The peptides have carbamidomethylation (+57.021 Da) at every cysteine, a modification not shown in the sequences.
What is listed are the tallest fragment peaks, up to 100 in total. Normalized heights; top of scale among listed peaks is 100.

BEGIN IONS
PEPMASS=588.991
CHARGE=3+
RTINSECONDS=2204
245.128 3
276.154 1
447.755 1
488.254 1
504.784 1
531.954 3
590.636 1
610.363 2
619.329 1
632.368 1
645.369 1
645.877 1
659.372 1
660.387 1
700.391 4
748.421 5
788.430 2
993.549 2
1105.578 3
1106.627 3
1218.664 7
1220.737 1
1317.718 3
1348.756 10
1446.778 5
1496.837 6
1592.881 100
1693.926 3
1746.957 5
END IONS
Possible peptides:
1) ATPFELLHRPDLVEK (99%)
Mods: none
Calculated mass: 1763.9570 Da
Backbone bonds with an ion: 9 of 14
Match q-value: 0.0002
Protein match: Uncharacterized protein (CCNA_00236, A0A0H3C339)
Species: Caulobacter vibrioides
Measured neutral mass: 1763.951 Da
Fragment ions:
276.154 y2 +EK
700.391 y6
993.549 y8 +HR
1106.627 y9 +L
610.363 y10 2+ +L
1348.756 y11 +E
748.421 y12 2+ +F
1592.881 y13 +P
1693.926 y14 +T
788.430 y13-NH3 2+
245.128 PF internal

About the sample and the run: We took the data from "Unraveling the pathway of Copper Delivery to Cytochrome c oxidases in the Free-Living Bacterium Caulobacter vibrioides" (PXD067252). The sample analysed here came from Caulobacter vibrioides NA1000. Sample conditions: strain: NA1000; material: whole cells. The digesting enzyme was trypsin. Instrument used: timsTOF Pro.